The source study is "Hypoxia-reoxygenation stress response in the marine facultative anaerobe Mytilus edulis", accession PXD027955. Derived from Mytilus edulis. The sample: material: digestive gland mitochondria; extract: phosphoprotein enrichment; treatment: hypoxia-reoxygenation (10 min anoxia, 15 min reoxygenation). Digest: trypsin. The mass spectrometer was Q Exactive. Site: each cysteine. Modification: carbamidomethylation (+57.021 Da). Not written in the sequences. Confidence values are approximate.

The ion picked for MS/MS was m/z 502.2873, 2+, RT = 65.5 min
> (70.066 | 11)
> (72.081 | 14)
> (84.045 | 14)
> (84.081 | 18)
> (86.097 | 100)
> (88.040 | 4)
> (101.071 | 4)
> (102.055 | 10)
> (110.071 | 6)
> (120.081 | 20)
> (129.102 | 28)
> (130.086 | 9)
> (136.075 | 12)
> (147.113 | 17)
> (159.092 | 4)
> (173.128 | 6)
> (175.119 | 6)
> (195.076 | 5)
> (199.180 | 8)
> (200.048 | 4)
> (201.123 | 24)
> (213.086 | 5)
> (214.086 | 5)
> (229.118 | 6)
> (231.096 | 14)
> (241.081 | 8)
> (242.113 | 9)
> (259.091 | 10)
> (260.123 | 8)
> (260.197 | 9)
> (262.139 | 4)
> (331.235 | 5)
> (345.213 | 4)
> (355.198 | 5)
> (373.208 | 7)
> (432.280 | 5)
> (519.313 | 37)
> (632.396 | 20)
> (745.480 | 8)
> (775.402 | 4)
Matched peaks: 84.045 imm(E-H2O), 84.081 imm(K-NH3), 86.097 imm(L/I), 102.055 a_1, 129.102 y_1-H2O, 130.086 y_1-NH3, 147.113 y_1, 173.128 IS-CO internal, 201.123 IS internal, 231.096 a_2, 241.081 b_2-H2O, 242.113 STA-H2O internal, 259.091 b_2, 260.123 STA internal, 260.197 y_2, 331.235 y_3, 373.208 ISTA internal, 432.280 y_4, 519.313 y_5, 632.396 y_6, 745.480 y_7
Putative peptide: EELISTAIK
Reliability: 0.99
Modifications: none; Calculated monoisotopic mass: 1002.5597 Da; Precursor error: +0.3 ppm; Share of listed intensity explained: 73%; Protein match: Peroxisomal membrane protein PEX14 (MEDL_43298, A0A8S3TNN7)